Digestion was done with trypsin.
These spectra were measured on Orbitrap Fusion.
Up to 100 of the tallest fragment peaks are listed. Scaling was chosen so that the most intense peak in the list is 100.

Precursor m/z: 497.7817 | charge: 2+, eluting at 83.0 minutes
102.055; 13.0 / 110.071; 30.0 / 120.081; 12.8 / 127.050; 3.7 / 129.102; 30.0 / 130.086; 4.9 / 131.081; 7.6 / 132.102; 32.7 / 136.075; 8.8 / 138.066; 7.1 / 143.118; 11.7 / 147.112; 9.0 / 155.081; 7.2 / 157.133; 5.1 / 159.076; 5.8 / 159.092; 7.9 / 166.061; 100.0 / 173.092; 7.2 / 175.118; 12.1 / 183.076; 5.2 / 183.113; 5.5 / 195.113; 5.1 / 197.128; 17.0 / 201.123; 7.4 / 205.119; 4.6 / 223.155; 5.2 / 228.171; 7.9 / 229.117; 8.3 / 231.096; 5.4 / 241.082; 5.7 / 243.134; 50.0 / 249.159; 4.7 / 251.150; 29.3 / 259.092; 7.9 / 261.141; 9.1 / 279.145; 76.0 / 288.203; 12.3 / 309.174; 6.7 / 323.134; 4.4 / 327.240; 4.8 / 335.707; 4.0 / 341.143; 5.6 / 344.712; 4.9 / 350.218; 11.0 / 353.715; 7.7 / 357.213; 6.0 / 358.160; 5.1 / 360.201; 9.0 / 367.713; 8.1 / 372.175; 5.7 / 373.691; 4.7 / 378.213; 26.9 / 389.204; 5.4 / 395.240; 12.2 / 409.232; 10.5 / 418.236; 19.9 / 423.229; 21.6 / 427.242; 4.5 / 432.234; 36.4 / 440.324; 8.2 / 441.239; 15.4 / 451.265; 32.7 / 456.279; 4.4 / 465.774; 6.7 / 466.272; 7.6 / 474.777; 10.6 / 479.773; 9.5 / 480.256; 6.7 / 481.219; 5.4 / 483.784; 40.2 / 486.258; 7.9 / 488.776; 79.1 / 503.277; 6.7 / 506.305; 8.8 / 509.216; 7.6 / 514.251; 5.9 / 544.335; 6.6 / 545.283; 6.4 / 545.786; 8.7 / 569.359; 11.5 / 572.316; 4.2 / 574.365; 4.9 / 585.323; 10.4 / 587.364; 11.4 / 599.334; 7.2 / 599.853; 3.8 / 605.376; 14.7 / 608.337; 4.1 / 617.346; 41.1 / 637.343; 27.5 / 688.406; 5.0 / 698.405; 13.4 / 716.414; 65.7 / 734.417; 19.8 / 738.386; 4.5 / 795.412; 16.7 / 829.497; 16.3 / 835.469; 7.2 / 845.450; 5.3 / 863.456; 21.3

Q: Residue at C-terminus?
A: Residue: leucine or isoleucine (L/I).

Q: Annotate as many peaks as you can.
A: 166.061 b1+, 488.776 p-H2O++, 279.145 b2+, 716.414 y6+, 243.134 y2-H2O+, 617.346 y5+, 432.234 b7++, 132.102 y1+, 110.071 H immonium, 251.150 a2+, 378.213 b3+, 423.229 b7-H2O++, 863.456 b7+, 734.417 b6+, 829.497 y7+, 605.376 b5+, 698.405 y6-H2O+, 102.055 E immonium, 587.364 b5-H2O+, 350.218 a3+, 261.141 y2+, 360.201 b3-H2O+, 506.305 b4+, 229.117 int(VE), 440.324 int(LVKV), 367.713 b6++, 259.092 int(EE), 228.171 int(VK), 486.258 int(KVEE), 201.123 int(VE-CO), 599.334 y5-H2O+, 835.469 a7+, 138.066 a1+, 309.174 y5++, 357.213 int(KVE), 241.082 int(EE-H2O), 372.175 y3-H2O+, 231.096 int(EE-CO), 845.450 b7-H2O+, 358.160 int(VEE), 327.240 int(VKV), 456.279 int(VKVE)

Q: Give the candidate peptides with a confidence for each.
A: [+27.9949]-HLVKVEEI (fairly high, 85%)

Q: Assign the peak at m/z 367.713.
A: The identity of the m/z 367.713 peak is b6++: the first 6 residues (HLVKVE), charge 2+.

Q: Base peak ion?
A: m/z 166.061 is labelled b1+, which refers to the first residue (H), charge 1+.